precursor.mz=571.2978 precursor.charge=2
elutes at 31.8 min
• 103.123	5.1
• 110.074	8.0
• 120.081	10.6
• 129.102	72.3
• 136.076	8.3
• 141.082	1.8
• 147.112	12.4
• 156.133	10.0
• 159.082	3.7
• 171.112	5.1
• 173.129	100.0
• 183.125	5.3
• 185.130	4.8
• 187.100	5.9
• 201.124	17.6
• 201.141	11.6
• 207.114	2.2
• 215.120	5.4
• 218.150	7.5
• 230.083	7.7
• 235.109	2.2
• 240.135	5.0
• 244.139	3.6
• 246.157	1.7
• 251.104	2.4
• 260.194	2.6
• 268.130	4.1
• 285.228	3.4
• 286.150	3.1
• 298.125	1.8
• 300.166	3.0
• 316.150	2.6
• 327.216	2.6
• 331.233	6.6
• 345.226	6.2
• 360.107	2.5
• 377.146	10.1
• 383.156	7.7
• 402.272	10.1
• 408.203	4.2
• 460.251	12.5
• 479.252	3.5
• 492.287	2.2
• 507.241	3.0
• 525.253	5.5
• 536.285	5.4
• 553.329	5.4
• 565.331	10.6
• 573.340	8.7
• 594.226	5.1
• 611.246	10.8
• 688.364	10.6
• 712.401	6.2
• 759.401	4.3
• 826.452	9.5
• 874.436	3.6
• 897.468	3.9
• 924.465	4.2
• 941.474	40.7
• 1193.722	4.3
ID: TVDNFYALAK
Posterior probability: 99%
Modifications: none
Molecular formula: C53H80N12O16
Precursor error: -0.4 ppm
Bonds covered: 8 of 9
Neutral mass: 1140.581 Da
Ion assignments: 120.081 [imm F] | 129.102 [y1-H2O] | 136.076 [imm Y] | 147.112 [y1] | 173.129 [a2] | 185.130 [internal-AL] | 201.124 [b2] | 207.114 [internal-YA-CO] | 218.150 [y2] | 235.109 [internal-YA] | 316.150 [b3] | 331.233 [y3] | 377.146 [internal-DNF] | 402.272 [y4] | 565.331 [y5] | 712.401 [y6] | 826.452 [y7] | 941.474 [y8]

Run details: Proteolytic enzyme: trypsin.